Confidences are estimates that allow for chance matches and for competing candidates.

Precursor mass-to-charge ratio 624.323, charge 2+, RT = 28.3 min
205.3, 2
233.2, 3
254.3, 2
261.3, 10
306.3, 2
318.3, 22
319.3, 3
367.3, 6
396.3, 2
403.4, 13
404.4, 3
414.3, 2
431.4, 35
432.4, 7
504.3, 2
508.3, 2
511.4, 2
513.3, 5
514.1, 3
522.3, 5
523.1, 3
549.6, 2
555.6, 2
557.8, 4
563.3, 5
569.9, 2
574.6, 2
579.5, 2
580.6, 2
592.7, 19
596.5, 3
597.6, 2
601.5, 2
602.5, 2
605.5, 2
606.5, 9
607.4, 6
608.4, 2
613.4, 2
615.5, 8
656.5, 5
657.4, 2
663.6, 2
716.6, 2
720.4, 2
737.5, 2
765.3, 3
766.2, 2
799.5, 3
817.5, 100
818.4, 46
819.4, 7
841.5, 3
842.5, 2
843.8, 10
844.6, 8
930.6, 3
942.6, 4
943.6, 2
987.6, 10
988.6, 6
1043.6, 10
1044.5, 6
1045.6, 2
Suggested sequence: M[Oxidation]IGLPGAGKTTW - confident
Modified residues: oxidation on M1 | Calculated mass: 1246.6380 Da | Explained intensity: 68% | Protein match: Heterogeneous nuclear ribonucleoprotein U (HNRNPU, Q00839) | Organism: Homo sapiens | Peptide ends: one end was not made by the enzyme | Residues the ladder does not order: M1-I2, G6-A7, G8-K9
Matched peaks:
205.3, 2 [y1]
233.2, 3 [a2]
254.3, 2 [?]
261.3, 10 [b2]
306.3, 2 [y2]
318.3, 22 [b3]
319.3, 3 [?]
367.3, 6 [?]
396.3, 2 [?]
403.4, 13 [a4]
404.4, 3 [?]
414.3, 2 [?]
431.4, 35 [b4]
432.4, 7 [b4 13C]
504.3, 2 [?]
508.3, 2 [?]
511.4, 2 [?]
513.3, 5 [?]
514.1, 3 [?]
522.3, 5 [?]
523.1, 3 [?]
549.6, 2 [?]
555.6, 2 [?]
557.8, 4 [?]
563.3, 5 [?]
569.9, 2 [?]
574.6, 2 [?]
579.5, 2 [?]
580.6, 2 [?]
592.7, 19 [?]
596.5, 3 [?]
597.6, 2 [?]
601.5, 2 [?]
602.5, 2 [?]
605.5, 2 [?]
606.5, 9 [?]
607.4, 6 [?]
608.4, 2 [?]
613.4, 2 [?]
615.5, 8 [p-H2O^2+]
656.5, 5 [b7]
657.4, 2 [b7 13C]
663.6, 2 [?]
716.6, 2 [?]
720.4, 2 [y7]
737.5, 2 [?]
765.3, 3 [?]
766.2, 2 [?]
799.5, 3 [y8-H2O]
817.5, 100 [y8]
818.4, 46 [y8 13C]
819.4, 7 [?]
841.5, 3 [b9]
842.5, 2 [b9 13C]
843.8, 10 [?]
844.6, 8 [?]
930.6, 3 [y9]
942.6, 4 [b10]
943.6, 2 [b10 13C]
987.6, 10 [y10]
988.6, 6 [y10 13C]
1043.6, 10 [b11]
1044.5, 6 [b11 13C]
1045.6, 2 [?]

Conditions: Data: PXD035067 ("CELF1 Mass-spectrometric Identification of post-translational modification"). Sampled organism(s): Homo sapiens. The sample: strain: MCF-10A; material: cells, GFP-CELF1 immunoprecipitate gel band; genotype: overexpression of GFP-tagged wild-type CELF1; extract: chymotrypsin digest. The digestion used chymotrypsin. Which instrument and fragmentation? Orbitrap Fusion Lumos and CID. Fragments were measured at unit resolution, so match them within 0.5 m/z.